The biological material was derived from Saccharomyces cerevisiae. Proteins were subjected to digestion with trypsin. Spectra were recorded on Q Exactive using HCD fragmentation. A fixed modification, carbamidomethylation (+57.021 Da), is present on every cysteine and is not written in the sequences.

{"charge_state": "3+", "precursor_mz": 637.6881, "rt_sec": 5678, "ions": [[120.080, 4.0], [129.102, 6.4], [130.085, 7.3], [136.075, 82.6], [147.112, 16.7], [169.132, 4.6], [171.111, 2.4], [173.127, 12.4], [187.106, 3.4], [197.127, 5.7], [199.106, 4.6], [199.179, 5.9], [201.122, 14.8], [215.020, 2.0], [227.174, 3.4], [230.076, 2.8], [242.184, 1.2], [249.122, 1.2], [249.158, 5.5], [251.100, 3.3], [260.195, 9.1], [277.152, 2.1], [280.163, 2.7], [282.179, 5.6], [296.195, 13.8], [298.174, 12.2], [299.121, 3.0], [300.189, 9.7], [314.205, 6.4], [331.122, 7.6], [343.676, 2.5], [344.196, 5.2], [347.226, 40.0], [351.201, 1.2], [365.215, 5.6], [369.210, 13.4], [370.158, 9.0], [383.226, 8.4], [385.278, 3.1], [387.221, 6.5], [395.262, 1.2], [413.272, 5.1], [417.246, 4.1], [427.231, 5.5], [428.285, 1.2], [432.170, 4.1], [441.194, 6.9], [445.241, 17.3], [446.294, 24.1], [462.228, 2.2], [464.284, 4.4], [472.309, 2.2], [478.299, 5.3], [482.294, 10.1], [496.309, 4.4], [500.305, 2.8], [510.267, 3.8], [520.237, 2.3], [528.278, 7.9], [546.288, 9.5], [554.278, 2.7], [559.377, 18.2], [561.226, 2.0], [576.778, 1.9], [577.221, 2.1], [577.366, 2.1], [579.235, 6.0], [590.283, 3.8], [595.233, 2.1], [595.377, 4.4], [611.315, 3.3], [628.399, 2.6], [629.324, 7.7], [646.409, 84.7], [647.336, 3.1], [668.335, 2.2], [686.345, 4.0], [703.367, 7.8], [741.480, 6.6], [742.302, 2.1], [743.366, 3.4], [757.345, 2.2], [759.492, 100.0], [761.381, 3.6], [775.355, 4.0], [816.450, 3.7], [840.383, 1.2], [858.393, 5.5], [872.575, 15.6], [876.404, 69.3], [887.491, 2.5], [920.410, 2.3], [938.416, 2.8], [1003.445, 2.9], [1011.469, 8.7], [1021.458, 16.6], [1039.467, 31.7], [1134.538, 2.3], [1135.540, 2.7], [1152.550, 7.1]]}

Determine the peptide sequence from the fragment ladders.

The precursor sits at m/z 637.6881 with charge 3+, so the neutral mass is 1910.042 Da.

y ions: C-terminus first, starting mass water plus a proton (19.018):
y1 147.112: +128.094 = K
y2 260.195: +113.083 = L/I
y3 347.226: +87.031 = S
y4 446.294: +99.068 = V
y5 559.377: +113.083 = L/I
y6 646.409: +87.032 = S
y7 759.492: +113.083 = L/I
y8 872.575: +113.083 = L/I
Last y ion to MH+: 1038.47 = an unread stretch

b ladder from the N-terminus, baseline proton = 1.007:
b2 199.106: +198.099 = maybe P + T; order not shown
b3 298.174: +99.068 = V
b4 445.241: +147.067 = F
b5 546.288: +101.047 = T
b6 647.336: +101.048 = T
b 761.381: +114.045 = tentatively N, or G + G
b 876.404: +115.023 = D
b 1039.467: +163.063 = Y
b 1152.550: +113.083 = L/I

The steps fix <gap 198.099>VFTT<gap 114.045>DYLLSLVSLK, where a mass stands for residues that they leave open. L is written for L/I.

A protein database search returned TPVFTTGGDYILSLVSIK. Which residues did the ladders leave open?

Gap 198.099 -> TP (198.100)
Gap 114.045 -> GG (114.043)
Calculated mass 1910.040 Da; observed 1910.042 Da.

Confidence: secure
Peaks accounted for: y1+ 147.11, y2+ 260.20, y3+ 347.23, y4+ 446.29, y5+ 559.38, y6+ 646.41, y7+ 759.49, y8+ 872.58, b2+ 199.11, b3+ 298.17, b4+ 445.24, b5+ 546.29, b6+ 647.34, b8+ 761.38, b9+ 876.40, b10+ 1039.47, b11+ 1152.55, y1-H2O+ 129.10, y1-NH3+ 130.09, y2-H2O+ 242.18, y4-H2O+ 428.29, y6-H2O+ 628.40, y7-H2O+ 741.48, b3-H2O+ 280.16, b4-H2O+ 427.23, b5-H2O+ 528.28, b6-H2O+ 629.32, b7-H2O+ 686.35, b8-H2O+ 743.37, b9-H2O+ 858.39, b10-H2O+ 1021.46, b11-H2O+ 1134.54, a2+ 171.11, a4+ 417.25, a10+ 1011.47, internal PV-CO 169.13, internal LS-CO 173.13, internal VS 187.11, internal PV 197.13, internal IL-CO 199.18, internal LS 201.12, internal IL 227.17, internal GGD 230.08, internal FT 249.12, internal YI-CO 249.16, internal YI 277.15, internal SLV-H2O 282.18, internal ILS-H2O 296.20, internal SLV 300.19, internal ILS 314.21, internal TGGD 331.12, internal PVF 344.20, internal SLVS 387.22, internal LSLV 413.27, Imm-F 120.08, Imm-Y 136.08, b11-H2O+ M+1 1135.54